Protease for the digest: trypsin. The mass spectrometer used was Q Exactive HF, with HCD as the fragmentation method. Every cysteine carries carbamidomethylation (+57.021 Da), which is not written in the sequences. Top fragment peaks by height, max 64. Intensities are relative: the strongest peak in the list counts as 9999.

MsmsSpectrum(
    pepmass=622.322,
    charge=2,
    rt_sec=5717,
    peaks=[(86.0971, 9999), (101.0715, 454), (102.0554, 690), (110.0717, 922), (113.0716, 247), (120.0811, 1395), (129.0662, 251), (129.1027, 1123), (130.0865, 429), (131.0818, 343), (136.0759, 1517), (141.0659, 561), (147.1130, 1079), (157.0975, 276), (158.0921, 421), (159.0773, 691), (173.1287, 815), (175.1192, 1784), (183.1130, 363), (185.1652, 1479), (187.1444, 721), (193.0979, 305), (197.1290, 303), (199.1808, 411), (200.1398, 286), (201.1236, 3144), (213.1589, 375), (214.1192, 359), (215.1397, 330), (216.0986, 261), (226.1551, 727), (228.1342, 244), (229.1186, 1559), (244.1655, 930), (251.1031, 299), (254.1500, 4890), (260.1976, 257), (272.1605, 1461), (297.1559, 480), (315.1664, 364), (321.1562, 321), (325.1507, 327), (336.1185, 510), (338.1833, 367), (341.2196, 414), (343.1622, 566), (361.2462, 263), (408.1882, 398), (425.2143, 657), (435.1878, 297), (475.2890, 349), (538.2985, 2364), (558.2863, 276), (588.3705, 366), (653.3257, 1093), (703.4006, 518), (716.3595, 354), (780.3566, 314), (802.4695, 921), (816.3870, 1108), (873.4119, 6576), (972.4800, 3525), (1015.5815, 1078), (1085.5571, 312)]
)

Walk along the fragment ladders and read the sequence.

The precursor m/z of 622.322 at charge 2+ translates to a neutral mass of 1242.629 Da.

Reading from the C-terminal end, the y series starts at water plus a proton (19.018):
y1 175.1192: +156.1014 = R
y2 338.1833: +163.0641 = Y
y3 425.2143: +87.0310 = S
y4 538.2985: +113.0842 = L/I
y5 653.3257: +115.0272 = D
y6 816.3870: +163.0613 = Y
y7 873.4119: +57.0249 = G
y8 972.4800: +99.0681 = V
y9 1085.5571: +113.0771 = L/I
MH+ exceeds the last y ion by 158.08, corresponding to a gap that could be A + S, or G + T

Beginning at a proton (1.007), read the b ions from the N-terminus:
b2 159.0773: +158.0700 = a gap that could be A + S, or G + T
b3 272.1605: +113.0832 = L/I

Result: [158.0700 Da]LVGYDLSYR, incomplete where a mass is shown. Mass does not tell L from I, so L stands for either.

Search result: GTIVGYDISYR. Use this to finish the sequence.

GT weighs 158.069, for the gap of 158.0700.
Its calculated mass is 1242.624 Da, and the precursor gives 1242.629.

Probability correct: 0.99
Assigned peaks:
L/I immonium: 86.10
y7: 873.41
b3-H2O: 254.15
y8: 972.48
IS internal: 201.12
y4: 538.30
y1: 175.12
DI internal: 229.12
Y immonium: 136.08
IV-CO internal: 185.17
b3: 272.16
VG-CO internal: 129.10
y6: 816.39
y5: 653.33
a3: 244.17
IS-CO internal: 173.13
TI-CO internal: 187.14
b2: 159.08
y3: 425.21
b2-H2O: 141.07
GYD internal: 336.12
y1-NH3: 158.09
y3-NH3: 408.19
IV internal: 213.16
y2: 338.18
IS-H2O internal: 183.11
a2: 131.08
TI internal: 215.14
y2-NH3: 321.16
y9: 1085.56
TI-H2O internal: 197.13
SY internal: 251.10
VGYD internal: 435.19
VG internal: 157.10